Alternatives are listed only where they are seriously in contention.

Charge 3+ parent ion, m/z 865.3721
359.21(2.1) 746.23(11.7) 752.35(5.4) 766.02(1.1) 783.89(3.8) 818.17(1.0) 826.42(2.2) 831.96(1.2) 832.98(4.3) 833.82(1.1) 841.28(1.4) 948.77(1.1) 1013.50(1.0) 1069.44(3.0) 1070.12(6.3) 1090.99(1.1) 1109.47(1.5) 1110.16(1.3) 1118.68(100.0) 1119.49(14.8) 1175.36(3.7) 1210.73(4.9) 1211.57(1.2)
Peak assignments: 752.35 (y14++), 1118.68 (y20++), 783.89 (y21+++ +L), 1210.73 (y22++ +A), 359.21 (b4), 826.42 (y7-H2O), 1069.44 (y20-H3PO4++), 746.23 (y20+++ or y7-H3PO4), 832.98 (p-H3PO4+++)
Match: SSALPIETEYSGEAGEEKS(ph)ESEGK
Conf.: very weak, 35%
Other contenders: SSALPIETEYSGEAGEEKSES(ph)EGK (very weak, 35%); SSALPIETEYS(ph)GEAGEEKSESEGK (very weak, 20%)
The fragments leave the site open.

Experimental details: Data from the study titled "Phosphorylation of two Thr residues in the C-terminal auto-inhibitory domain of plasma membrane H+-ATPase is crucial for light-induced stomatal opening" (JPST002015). The material is from Arabidopsis thaliana. Experimental condition: material: guard cell protoplasts; extract: phosphopeptides (HAMMOC enrichment). The sample was digested using trypsin. Measured on LTQ Orbitrap. MS2 resolution: low (0.5 m/z tolerance).